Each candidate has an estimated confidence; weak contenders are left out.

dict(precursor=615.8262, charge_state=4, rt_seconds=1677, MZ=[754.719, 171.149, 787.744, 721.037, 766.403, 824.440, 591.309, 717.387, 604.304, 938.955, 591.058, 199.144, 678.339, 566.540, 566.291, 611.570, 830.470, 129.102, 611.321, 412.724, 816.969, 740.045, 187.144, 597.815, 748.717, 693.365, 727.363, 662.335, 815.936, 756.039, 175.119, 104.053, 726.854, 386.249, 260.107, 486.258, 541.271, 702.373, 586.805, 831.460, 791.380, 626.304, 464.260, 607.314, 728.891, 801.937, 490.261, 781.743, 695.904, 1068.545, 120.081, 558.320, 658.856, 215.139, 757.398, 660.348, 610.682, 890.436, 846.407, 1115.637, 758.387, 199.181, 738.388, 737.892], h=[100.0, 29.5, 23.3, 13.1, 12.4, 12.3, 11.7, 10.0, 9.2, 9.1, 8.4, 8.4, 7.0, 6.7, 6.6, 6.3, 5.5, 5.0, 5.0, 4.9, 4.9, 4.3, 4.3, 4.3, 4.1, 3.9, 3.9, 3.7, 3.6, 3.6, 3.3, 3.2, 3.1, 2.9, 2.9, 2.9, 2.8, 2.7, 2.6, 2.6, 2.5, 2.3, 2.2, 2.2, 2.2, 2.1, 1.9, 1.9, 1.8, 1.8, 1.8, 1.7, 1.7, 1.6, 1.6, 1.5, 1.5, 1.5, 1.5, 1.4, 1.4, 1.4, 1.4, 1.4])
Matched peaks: 175.119 is y1 | 541.271 is y8^2 | 597.815 is y9^2 | 662.335 is y10^2 | 726.854 is y11^2 | 791.380 is y12^2 | 890.436 is y14^2 | 938.955 is y15^2 | 626.304 is y15^3 | 678.339 is y16^3 | 721.037 is y17^3 | 754.719 is y18^3 | 566.291 is y18^4 | 787.744 is y19^3 | 591.058 is y19^4 | 199.144 is b2 | 171.149 is a2 | 611.321 is precursor-H2O^4 | 611.570 is precursor-NH3^4 | 187.144 is internal-LT-CO | 215.139 is internal-LT | 386.249 is internal-TKR | 104.053 is Imm-M | 120.081 is Imm-F | 566.540 is y18^4 iso1 | 591.309 is y19^4 iso1
First choice: VVTKRPPTEEELTAMRFNWR
Confidence: 99%
Also possible: none close
Modifications: none; Formula: C109H174N32O31S; Monoisotopic mass: 2459.2743 Da; Explained intensity: 67%; Bond coverage: 12 of 19; From protein: Bifunctional purine biosynthesis protein PurH (purH, B2URE6); Position in protein: 389-408; Protein's organism: Akkermansia muciniphila; Precursor neutral mass: 2459.276 Da; Stretches of unproven order: P7-T8, T13-W19
Probably co-isolated: AAAHLPRVDAIGGSSAGVIINSEVR [z=4] - 464.260 is b5 | 490.261 is y4 | 604.304 is y5 | 717.387 is y6 | 830.470 is y7 | 1115.637 is b11

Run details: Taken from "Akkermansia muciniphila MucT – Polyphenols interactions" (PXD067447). The material is from Akkermansia muciniphila ATCC BAA-835. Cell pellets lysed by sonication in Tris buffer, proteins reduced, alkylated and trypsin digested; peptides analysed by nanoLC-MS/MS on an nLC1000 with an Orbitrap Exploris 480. Recorded for this sample: strain: MucT (ATCC BAA-835); material: cells; medium: basal medium; treatment: vehicle control; time: 21 h. Peptides were produced with trypsin as the protease. Instrument used: Orbitrap Exploris 480. Fragmentation used: HCD.